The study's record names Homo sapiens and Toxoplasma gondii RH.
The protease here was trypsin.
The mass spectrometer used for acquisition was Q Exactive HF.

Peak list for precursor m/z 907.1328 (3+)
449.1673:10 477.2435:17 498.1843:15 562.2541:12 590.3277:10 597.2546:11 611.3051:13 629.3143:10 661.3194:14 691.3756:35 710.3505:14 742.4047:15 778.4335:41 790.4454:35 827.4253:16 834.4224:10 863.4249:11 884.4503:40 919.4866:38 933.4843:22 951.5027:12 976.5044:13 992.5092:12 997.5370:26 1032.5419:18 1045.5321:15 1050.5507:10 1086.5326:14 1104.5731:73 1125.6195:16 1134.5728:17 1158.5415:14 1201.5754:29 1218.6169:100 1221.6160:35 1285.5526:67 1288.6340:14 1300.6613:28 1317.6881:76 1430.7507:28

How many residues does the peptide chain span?
25 residues.

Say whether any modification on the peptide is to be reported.
No modification to report.

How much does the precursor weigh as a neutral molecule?
2718.377 Da, where the mass equals 3 times (m/z − 1.00728).

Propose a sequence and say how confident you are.
1) FDGEIVPTETSLIVNGQEVTISNTR (firm)

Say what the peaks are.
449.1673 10 b4
477.2435 17 y4
498.1843 15 unassigned
562.2541 12 b5
590.3277 10 y5
597.2546 11 unassigned
611.3051 13 unassigned
629.3143 10 internal-PTETSL
661.3194 14 b6
691.3756 35 y6
710.3505 14 unassigned
742.4047 15 unassigned
778.4335 41 unassigned
790.4454 35 y7
827.4253 16 unassigned
834.4224 10 unassigned
863.4249 11 unassigned
884.4503 40 unassigned
919.4866 38 y8
933.4843 22 unassigned
951.5027 12 unassigned
976.5044 13 unassigned
992.5092 12 unassigned
997.5370 26 unassigned
1032.5419 18 unassigned
1045.5321 15 unassigned
1050.5507 10 unassigned
1086.5326 14 unassigned
1104.5731 73 y10
1125.6195 16 unassigned
1134.5728 17 unassigned
1158.5415 14 b11-H2O
1201.5754 29 y11-NH3
1218.6169 100 y11
1221.6160 35 unassigned
1285.5526 67 unassigned
1288.6340 14 unassigned
1300.6613 28 y12-NH3
1317.6881 76 y12
1430.7507 28 y13

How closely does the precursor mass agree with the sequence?
From the calculated m/z, 907.1310, an error of +2.0 ppm follows.